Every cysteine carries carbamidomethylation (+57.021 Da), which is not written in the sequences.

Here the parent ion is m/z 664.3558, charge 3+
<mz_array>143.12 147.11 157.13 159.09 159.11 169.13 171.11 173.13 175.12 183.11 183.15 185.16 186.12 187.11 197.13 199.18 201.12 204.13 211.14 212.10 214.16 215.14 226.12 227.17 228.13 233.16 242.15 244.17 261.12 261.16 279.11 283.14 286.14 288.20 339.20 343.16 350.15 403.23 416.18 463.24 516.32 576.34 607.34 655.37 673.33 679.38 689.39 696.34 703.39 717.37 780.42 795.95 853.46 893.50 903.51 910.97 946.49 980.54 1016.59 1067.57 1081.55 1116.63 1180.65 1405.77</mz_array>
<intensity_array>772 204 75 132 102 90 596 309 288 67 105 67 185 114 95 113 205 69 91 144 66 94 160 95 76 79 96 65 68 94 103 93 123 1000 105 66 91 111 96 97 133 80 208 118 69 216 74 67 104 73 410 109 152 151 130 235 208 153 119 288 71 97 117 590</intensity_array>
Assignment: VADN(+0.98)GKPQLSSLTYIDIR (confidence 0.99)
Modifications: deamidation on N4 | Monoisotopic mass: 1990.0371 Da | Mass error: +4.2 ppm | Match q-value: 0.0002 | Protein match: Protocadherin Fat 1 (FAT1, Q14517) | Organism: Homo sapiens | Neutral mass: 1990.046 Da | Order taken from the database: G5-K6, P7-Q8
Fragment annotation: 288.20 -> y2, 143.12 -> a2, 171.11 -> b2, 1405.77 -> y12, 780.42 -> y6, 173.13 -> internal LS-CO, 1067.57 -> y9, 175.12 -> y1, 910.97 -> y16²⁺, 679.38 -> y5, 946.49 -> y17²⁺, 201.12 -> internal LS, 186.12 -> internal GK, 226.12 -> internal PQ, 980.54 -> y8, 853.46 -> y15²⁺, 893.50 -> y7, 516.32 -> y4, 286.14 -> b3, 1180.65 -> y10, 403.23 -> y3, 795.95 -> y14²⁺, 339.20 -> internal PQL, 703.39 -> y12²⁺, 416.18 -> internal DN(+0.98)GK, 242.15 -> internal QL, 197.13 -> internal LT-H2O, 215.14 -> internal LT, 183.11 -> internal LS-H2O, 214.16 -> internal QL-CO

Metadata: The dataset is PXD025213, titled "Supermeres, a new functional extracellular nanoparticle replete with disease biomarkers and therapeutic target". The sample originates from Homo sapiens. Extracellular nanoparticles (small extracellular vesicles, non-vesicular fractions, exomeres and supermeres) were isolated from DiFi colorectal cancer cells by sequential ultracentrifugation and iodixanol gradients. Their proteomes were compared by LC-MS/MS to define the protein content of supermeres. The protein sample was treated with trypsin for digestion. Data were collected with HCD fragmentation on Q Exactive Plus.